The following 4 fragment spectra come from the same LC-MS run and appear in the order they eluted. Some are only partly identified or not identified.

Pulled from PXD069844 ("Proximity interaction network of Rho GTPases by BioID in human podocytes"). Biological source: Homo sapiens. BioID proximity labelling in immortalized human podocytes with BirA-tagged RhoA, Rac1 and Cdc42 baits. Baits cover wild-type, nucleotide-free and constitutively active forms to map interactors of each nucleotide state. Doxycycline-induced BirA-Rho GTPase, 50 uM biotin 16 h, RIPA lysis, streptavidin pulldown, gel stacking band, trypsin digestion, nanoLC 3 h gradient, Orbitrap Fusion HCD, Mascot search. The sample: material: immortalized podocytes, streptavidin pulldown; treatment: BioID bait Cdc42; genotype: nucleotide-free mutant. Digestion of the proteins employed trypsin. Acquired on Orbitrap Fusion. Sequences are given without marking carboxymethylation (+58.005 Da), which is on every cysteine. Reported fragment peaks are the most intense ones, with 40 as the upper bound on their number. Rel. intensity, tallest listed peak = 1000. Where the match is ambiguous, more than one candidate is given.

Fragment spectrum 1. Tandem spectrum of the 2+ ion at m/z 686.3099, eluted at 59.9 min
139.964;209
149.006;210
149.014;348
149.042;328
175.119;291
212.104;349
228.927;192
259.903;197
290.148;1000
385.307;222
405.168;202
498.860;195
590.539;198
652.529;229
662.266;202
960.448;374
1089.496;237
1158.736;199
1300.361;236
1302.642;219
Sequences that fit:
1. GGPAEGQLQEN[Deamidated]DR: 99%
Modifications: deamidation on N11 | Mass error: -0.7 ppm | Observed mass: 1370.605 Da | Order taken from the database: G1-P3, G6-L8, Q9-E10
Annotated peaks: 175.119 y1; 212.104 b3; 290.148 y2; 405.168 y3; 662.266 y5; 960.448 y8; 1089.496 y9

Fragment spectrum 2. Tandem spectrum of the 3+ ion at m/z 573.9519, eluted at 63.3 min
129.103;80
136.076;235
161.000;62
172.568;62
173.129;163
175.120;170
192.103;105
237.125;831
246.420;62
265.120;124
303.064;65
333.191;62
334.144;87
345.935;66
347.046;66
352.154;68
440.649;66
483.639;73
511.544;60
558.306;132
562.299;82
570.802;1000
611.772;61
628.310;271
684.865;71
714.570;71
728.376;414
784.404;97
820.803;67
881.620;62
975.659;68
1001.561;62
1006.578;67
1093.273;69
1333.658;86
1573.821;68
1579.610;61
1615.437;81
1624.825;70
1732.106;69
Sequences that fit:
1. TYSIDGPNASRPQSAR: 90%
Modifications: none | Mass error: +0.2 ppm | Observed mass: 1718.834 Da | Order taken from the database: T1-Y2, G6-R11, P12-Q13, S14-A15
Annotated peaks: 136.076 imm. Y; 175.120 y1; 237.125 a2; 265.120 b2; 333.191 y3; 334.144 b3-H2O; 352.154 b3; 558.306 y5; 570.802 y11(2+); 628.310 y12(2+); 684.865 y13(2+); 728.376 y14(2+); 784.404 y7-NH3

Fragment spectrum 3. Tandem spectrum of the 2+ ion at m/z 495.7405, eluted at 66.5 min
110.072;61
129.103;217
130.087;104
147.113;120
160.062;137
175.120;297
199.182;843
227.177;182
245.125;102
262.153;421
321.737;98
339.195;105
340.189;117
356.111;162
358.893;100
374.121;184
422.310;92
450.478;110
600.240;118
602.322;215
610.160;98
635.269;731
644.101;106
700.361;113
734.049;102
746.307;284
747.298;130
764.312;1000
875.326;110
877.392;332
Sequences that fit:
1. LLES[Formyl]EESR: 85%
2. something unlisted: 15%
Modifications: formylation on S4 | Mass error: -0.1 ppm | Observed mass: 989.466 Da | Order taken from the database: S4-E6
Annotated peaks: 175.120 y1; 199.182 a2; 227.177 b2; 245.125 y2-NH3; 262.153 y2; 356.111 int(ES[Formyl]E-H2O); 374.121 int(ES[Formyl]E); 635.269 y5; 746.307 y6-H2O; 764.312 y6; 877.392 y7

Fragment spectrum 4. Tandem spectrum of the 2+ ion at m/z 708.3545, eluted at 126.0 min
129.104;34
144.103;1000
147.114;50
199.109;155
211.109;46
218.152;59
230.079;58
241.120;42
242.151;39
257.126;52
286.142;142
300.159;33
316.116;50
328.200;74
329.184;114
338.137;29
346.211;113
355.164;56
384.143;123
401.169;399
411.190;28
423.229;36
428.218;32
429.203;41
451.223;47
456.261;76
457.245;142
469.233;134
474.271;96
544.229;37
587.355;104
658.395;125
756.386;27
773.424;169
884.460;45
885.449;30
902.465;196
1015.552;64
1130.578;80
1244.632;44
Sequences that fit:
1. K[Formyl]EDIAVNGEVEGK: 35%
2. something unlisted: 65%
Observed mass: 1414.694 Da
Annotated peaks: 129.104 a1; 147.114 y1; 286.142 b2; 300.159 int(DIA); 384.143 b3-NH3; 401.169 b3; 428.218 b8(2+); 429.203 int(EDIA); 884.460 y9-H2O; 902.465 y9; 1015.552 y10; 1130.578 y11